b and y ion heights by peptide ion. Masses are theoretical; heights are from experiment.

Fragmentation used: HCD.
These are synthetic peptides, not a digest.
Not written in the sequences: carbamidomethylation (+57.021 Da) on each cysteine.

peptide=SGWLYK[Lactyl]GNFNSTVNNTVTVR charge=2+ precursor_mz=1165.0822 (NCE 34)
175.119	91	y1
331.140	100	b3
375.235	30	y3
1090.585	28	y10
1204.628	21	y11
1522.761	50	y14

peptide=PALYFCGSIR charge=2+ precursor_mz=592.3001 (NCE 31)
169.097	34	b2
175.119	32	y1
282.181	12	b3
288.203	9	y2
370.181	3	y6²⁺
375.235	3	y3
432.257	2	y4
445.245	2	b4
592.313	100	b5
739.356	14	y6
752.344	1	b6
896.397	1	b8
902.419	14	y7
1015.503	13	y8
1086.540	7	y9

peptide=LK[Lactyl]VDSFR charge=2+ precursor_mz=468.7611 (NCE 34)
175.119	22	y1
314.207	19	b2
322.187	4	y2
409.219	48	y3
412.219	4	y6²⁺
413.276	2	b3
524.246	34	y4
623.315	100	y5
823.431	43	y6

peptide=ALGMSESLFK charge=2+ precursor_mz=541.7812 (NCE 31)
147.113	54	y1
185.128	72	b2
242.150	51	b3
294.181	21	y2
407.265	5	y3
494.297	9	y4
506.263	5	y9²⁺
623.340	11	y5
710.372	48	y6
841.412	16	y7
898.434	100	y8

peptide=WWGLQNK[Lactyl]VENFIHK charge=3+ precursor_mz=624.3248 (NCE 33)
147.113	60	y1
284.172	85	y2
397.256	29	y3
430.187	20	b3
544.324	21	y4
658.367	33	y5
785.373	13	b6
787.410	100	y6
886.478	77	y7
1086.594	24	y8
1200.637	38	y9
1328.696	15	y10

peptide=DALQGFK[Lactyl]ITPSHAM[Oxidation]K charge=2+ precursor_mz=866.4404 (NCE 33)
147.113	15	y1
187.071	58	b2
294.148	13	y2
300.155	53	b3
365.185	16	y3
428.214	10	b4
485.235	13	b5
502.244	25	y4
589.276	8	y5
632.304	7	b6
686.329	100	y6
787.377	67	y7
832.420	11	b7
900.461	48	y8
1100.577	49	y9
1247.645	16	y10
1304.667	63	y11

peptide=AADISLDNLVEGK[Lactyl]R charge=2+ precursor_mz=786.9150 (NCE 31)
143.081	13	b2
175.119	64	y1
258.108	41	b3
432.257	7	y3
458.225	4	b5
561.299	16	y4
571.309	100	b6
660.367	13	y5
773.452	4	y6
800.378	3	b8
887.495	29	y7
1002.521	23	y8
1012.531	1	b10
1115.605	11	y9
1202.638	36	y10
1315.722	3	y11

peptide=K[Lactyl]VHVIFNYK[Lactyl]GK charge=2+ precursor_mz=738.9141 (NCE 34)
147.113	14	y1
204.134	53	y2
300.192	9	b2
404.250	47	y3
437.251	92	b3
455.761	3	b7²⁺
536.319	49	b4
567.314	18	y4
589.322	62	y9²⁺
638.856	4	y10²⁺
649.403	31	b5
681.357	19	y5
796.472	17	b6
828.425	47	y6
910.515	24	b7
941.509	100	y7
1040.578	57	y8
1073.578	30	b8
1177.636	37	y9
1273.694	8	b9
1276.705	3	y10
1330.715	5	b10

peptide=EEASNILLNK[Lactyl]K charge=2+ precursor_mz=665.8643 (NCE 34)
147.113	14	y1
259.092	27	b2
330.130	7	b3
347.229	44	y2
461.272	56	y3
531.205	3	b5
574.356	70	y4
601.343	3	y10²⁺
644.289	3	b6
687.440	100	y5
800.524	26	y6
914.567	24	y7
1001.599	31	y8
1072.636	26	y9

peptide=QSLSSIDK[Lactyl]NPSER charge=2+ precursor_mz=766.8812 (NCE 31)
175.119	100	y1
216.098	51	b2
304.162	39	y2
329.182	25	b3
391.194	6	y3
416.214	7	b4
488.246	84	y4
503.246	3	b5
602.289	54	y5
615.304	16	b11²⁺
731.357	3	b7
802.405	48	y6
917.432	93	y7
931.473	1	b8
1030.516	52	y8
1117.548	67	y9
1204.580	85	y10
1317.664	32	y11
1358.643	2	b12
1404.697	10	y12